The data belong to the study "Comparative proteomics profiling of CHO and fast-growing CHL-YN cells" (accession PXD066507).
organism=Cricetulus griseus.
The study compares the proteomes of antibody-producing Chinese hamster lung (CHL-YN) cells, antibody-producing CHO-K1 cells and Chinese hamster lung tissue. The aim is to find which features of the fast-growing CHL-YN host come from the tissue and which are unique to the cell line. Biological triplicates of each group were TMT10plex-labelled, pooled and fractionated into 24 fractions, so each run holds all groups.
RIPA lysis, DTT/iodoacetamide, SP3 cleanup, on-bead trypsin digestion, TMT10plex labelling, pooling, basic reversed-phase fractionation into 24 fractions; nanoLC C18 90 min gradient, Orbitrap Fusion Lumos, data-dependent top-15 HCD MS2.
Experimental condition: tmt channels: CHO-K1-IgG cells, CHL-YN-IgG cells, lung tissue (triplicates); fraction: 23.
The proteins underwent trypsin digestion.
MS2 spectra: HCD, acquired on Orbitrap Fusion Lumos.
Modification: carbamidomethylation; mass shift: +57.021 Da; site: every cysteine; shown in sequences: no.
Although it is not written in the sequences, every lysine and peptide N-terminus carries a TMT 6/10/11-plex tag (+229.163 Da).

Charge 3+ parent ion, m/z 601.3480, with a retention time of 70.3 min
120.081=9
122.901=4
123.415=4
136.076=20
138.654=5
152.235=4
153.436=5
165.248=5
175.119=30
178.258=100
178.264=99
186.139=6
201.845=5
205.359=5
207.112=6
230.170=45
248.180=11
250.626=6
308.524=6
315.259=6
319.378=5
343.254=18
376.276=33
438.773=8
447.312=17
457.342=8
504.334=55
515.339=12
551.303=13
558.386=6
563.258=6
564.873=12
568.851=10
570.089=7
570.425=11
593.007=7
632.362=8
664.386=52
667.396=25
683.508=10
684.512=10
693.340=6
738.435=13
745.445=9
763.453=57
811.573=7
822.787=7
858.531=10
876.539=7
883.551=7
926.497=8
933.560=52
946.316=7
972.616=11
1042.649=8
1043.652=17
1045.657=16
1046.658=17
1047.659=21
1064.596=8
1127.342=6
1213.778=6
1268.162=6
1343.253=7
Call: YSALVLGMAYGAK
Conf.: 0.99
Also possible: none close
PTMs: only the fixed ones | Precursor error: +0.4 ppm | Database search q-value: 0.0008 | Source protein: ATP synthase F(0) complex subunit e, mitochondrial (Atp5me, G3HED9) | Residues: 16-28 | Residues whose order the peaks leave open: Y1-A3
Peak labels: {"763.453": "b5", "504.334": "y3", "664.386": "b4", "933.560": "b7", "230.170": "intact tag", "376.276": "y1", "667.396": "y4", "136.076": "imm(Y)", "447.312": "y2", "738.435": "y5", "551.303": "b3", "858.531": "b6-H2O", "745.445": "b5-H2O", "926.497": "y7", "1064.596": "b8", "876.539": "b6"}